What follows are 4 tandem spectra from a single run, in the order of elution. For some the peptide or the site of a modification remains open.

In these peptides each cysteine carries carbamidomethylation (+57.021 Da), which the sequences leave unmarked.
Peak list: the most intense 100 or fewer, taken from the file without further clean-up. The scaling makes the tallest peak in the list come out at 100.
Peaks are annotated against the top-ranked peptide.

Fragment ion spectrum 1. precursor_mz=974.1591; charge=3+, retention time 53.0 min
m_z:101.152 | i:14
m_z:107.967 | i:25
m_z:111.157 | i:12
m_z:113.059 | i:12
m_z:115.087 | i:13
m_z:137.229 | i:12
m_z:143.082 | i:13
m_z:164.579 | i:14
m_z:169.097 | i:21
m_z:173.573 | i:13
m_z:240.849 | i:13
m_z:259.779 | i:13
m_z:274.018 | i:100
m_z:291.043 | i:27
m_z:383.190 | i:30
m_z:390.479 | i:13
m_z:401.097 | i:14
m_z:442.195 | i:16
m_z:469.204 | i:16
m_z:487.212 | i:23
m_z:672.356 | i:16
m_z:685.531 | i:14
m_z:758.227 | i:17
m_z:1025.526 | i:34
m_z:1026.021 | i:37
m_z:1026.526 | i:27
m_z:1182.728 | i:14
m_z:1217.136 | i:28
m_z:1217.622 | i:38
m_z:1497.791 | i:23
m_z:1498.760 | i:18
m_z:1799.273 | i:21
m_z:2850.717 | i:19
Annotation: 1026.02 y19++ 13C, 1025.53 y19++, 1026.53 y19++ 13C2, 487.21 b6+, 1497.79 y13+, 469.20 b6-H2O+, 115.09 a2+, 143.08 b2+
Likeliest peptide: AAADSAPAVDPAPASEPVEETKVDEKPVK at M+2
P(correct): 60%

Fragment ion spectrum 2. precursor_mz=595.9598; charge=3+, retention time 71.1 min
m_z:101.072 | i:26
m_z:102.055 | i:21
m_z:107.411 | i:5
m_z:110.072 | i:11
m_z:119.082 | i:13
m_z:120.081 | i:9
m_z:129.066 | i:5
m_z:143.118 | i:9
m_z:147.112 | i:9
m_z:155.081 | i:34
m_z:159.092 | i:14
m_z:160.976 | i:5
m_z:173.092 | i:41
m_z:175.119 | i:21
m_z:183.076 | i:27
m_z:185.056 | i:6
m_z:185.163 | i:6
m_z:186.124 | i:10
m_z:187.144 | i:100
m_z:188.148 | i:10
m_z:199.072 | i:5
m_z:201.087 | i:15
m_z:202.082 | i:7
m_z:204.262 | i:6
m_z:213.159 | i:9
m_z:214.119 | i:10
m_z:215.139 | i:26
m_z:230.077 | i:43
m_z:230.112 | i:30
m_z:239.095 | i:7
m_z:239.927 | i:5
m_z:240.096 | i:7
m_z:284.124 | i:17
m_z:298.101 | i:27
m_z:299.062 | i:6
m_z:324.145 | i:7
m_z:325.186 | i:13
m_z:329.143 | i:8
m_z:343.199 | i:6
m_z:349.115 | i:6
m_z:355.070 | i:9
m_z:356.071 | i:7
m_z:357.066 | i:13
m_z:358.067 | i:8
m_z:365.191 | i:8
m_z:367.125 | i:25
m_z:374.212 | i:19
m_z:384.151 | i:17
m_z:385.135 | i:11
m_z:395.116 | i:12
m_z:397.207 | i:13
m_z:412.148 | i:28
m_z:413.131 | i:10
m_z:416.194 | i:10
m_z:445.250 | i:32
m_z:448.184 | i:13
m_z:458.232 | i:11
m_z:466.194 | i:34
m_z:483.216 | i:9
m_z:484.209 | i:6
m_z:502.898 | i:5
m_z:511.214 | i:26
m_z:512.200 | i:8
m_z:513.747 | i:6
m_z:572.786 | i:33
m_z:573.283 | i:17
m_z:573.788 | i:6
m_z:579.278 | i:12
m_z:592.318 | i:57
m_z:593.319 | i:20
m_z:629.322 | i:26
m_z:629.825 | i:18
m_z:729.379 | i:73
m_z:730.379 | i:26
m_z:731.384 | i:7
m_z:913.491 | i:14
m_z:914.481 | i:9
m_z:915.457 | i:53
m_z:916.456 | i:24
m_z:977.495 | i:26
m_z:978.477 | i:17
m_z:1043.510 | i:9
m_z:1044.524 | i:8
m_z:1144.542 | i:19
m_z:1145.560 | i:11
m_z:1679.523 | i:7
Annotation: 187.14 int IT-CO, 729.38 y6+, 592.32 y5+, 915.46 y7+, 230.08 int DN, 173.09 a2+, 572.79 y9++, 445.25 y4+, 230.11 int TQ, 412.15 b4-H2O+, 183.08 b2-H2O+, 298.10 b3-H2O+, 730.38 y6+ 13C, 101.07 imm Q, 215.14 int IT, 511.21 b5-H2O+, 629.32 y10++, 916.46 y7+ 13C, 102.06 a1+, 175.12 y1+, 593.32 y5+ 13C, 1144.54 y9+, 374.21 y3+, 629.83 y10++ 13C, 573.28 y9++ 13C, 201.09 b2+, 159.09 imm W, 325.19 int ITQ-H2O, 110.07 imm H, 458.23 y7++, 214.12 int NV, 413.13 b4-NH3+, 416.19 int TQW, 186.12 int NV-CO, 188.15 int IT-CO 13C, 120.08 imm F, 213.16 int VI, 1043.51 y8+, 365.19 y6++, 329.14 int DNV, 512.20 b5-NH3+, 731.38 y6+ 13C2, 202.08 int DN-CO, 324.15 int WH, 343.20 int ITQ, 513.75 y8-NH3++, 185.16 int VI-CO, 573.79 y9++ 13C2
Likeliest peptide: EADNVITQWHFAAQR
P(correct): 99%
Calculated monoisotopic mass: 1784.8594 Da | Error: -1.0 ppm | Share of listed intensity explained: 71%

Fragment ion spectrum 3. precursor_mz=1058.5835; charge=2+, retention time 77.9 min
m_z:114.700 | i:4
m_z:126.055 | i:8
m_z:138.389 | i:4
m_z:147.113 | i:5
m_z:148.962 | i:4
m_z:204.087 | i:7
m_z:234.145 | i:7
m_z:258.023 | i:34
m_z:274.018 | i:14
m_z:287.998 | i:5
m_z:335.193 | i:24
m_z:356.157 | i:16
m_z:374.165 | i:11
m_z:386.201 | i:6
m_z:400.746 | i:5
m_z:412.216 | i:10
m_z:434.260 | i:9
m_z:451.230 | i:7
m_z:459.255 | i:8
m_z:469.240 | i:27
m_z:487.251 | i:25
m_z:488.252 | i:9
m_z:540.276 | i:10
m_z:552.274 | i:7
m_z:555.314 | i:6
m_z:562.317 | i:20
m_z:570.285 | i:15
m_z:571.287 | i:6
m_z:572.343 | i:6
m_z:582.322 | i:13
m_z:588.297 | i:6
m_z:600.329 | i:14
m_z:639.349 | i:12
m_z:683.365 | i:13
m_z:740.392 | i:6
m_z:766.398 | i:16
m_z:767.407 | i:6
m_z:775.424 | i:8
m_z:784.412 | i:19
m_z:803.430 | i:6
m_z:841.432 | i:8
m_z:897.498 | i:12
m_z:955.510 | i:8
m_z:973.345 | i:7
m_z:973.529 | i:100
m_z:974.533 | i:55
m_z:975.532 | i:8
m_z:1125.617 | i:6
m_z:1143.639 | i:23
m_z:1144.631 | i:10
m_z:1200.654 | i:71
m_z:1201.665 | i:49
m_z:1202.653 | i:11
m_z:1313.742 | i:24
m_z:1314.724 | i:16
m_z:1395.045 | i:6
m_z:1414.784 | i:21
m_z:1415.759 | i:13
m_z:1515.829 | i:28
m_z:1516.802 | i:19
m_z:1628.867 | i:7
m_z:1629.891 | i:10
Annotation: 973.53 y10+, 1200.65 y13+, 974.53 y10+ 13C, 1201.67 y13+ 13C, 1515.83 y16+, 469.24 b6-H2O+, 487.25 b6+, 335.19 y3+, 1313.74 y14+, 1143.64 y12+, 1414.78 y15+, 562.32 y5+, 784.41 b9-H2O+, 600.33 b7+, 683.37 b8-H2O+, 582.32 b7-H2O+, 897.50 b10-H2O+, 412.22 int PTGGV, 540.28 int PTGGVQ, 488.25 b6+ 13C, 434.26 y4+, 955.51 y10-H2O+, 975.53 y10+ 13C2, 459.26 a6+, 775.42 y8+, 234.15 y2+, 1125.62 y12-H2O+, 147.11 y1+
Likeliest peptide: ITGSGALTTIGGLPTGGVQVTSK at M+1
P(correct): 99%
Calculated monoisotopic mass: 2114.1583 Da | Share of listed intensity explained: 66%

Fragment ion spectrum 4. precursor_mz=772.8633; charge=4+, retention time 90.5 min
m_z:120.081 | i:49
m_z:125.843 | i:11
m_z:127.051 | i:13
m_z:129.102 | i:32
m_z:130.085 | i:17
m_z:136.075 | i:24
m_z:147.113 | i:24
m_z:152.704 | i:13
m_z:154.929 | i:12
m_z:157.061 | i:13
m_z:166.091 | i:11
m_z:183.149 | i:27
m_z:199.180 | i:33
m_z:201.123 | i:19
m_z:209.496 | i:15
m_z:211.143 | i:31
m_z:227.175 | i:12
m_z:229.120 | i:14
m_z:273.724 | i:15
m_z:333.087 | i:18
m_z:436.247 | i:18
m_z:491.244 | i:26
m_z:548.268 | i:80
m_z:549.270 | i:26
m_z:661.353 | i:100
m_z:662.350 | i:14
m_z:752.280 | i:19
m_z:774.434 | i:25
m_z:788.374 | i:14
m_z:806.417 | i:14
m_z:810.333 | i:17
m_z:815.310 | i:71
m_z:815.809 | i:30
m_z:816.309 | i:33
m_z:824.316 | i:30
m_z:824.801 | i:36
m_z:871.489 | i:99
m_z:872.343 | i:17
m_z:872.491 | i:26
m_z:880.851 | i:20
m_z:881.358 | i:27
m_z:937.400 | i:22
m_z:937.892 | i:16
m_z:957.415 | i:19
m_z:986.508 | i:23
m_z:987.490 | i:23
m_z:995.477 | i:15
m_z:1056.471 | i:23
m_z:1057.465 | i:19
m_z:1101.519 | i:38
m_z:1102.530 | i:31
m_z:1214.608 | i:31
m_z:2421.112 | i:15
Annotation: 661.35 y7+, 871.49 y9+, 548.27 y6+, 815.31 b14-H2O++, 120.08 imm F, 1101.52 y11+, 816.31 b14-H2O++ 13C2, 199.18 int LL-CO, 129.10 y1-H2O+, 1214.61 y12+, 1102.53 y11+ 13C, 211.14 int PI, 824.32 b14++, 815.81 b14-H2O++ 13C, 183.15 int PI-CO, 881.36 b15++ 13C, 872.49 y9+ 13C, 549.27 y6+ 13C, 491.24 y5+, 147.11 y1+, 986.51 y10+, 1056.47 b8+, 937.40 b16++, 880.85 b15++, 957.42 b7+, 1057.47 b8+ 13C, 201.12 int SL, 752.28 b12++, 436.25 y9++, 333.09 int N[+0.9840]GC, 872.34 b15-NH3++, 130.09 y1-NH3+, 810.33 b6+, 2421.11 y23-NH3+, 662.35 y7+ 13C, 229.12 int LD, 227.18 int LL
Likeliest peptide: LHFHDCFVN[+0.9840]GCDGSLLLDDPILGGTGEK at M+1
P(correct): 90%
Calculated monoisotopic mass: 3086.4114 Da | Share of listed intensity explained: 81%

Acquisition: Organisms in this study: Physcomitrium patens and Arabidopsis thaliana. The sample was digested using trypsin. The experiment used Q Exactive as its mass spectrometer.